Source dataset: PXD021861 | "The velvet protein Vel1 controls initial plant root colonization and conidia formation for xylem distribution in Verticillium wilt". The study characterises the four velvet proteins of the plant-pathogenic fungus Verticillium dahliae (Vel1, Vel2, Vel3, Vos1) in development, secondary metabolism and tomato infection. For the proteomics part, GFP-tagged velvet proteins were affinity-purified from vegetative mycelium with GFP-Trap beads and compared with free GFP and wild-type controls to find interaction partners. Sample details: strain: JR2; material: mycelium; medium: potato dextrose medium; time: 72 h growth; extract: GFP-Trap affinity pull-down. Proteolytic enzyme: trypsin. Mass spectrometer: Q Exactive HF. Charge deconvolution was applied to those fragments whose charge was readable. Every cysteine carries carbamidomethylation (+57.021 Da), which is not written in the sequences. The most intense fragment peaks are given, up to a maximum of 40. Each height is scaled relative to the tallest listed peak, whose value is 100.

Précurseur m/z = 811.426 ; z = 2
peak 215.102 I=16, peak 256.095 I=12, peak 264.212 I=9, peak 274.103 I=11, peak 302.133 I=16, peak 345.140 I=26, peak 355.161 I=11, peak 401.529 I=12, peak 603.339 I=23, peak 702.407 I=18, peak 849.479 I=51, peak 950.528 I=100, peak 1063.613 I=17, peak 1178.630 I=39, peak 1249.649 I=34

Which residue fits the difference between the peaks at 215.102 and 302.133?
Between the peaks lies a gap of 87.031, matching serine (S), for which the residue mass is 87.032.

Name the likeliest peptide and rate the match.
VDSAADLTFVTDVLR - 0.99

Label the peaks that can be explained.
603.339,y5
702.407,y6
849.479,y7
950.528,y8
1063.613,y9
1178.630,y10
215.102,b2
302.133,b3
355.161,b4-H2O
274.103,int(DSA)
345.140,int(DSAA)

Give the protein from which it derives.
HpcH/HpaI aldolase/citrate lyase domain-containing protein (BJF96_g7812, A0AA45AJ29), residues 107 to 121 (other genes whose proteins hold it: 1).

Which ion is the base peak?
The ion y8 gives the peak at m/z 950.528; it corresponds to the last 8 residues (TFVTDVLR), charge 1+.

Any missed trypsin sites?
No missed sites.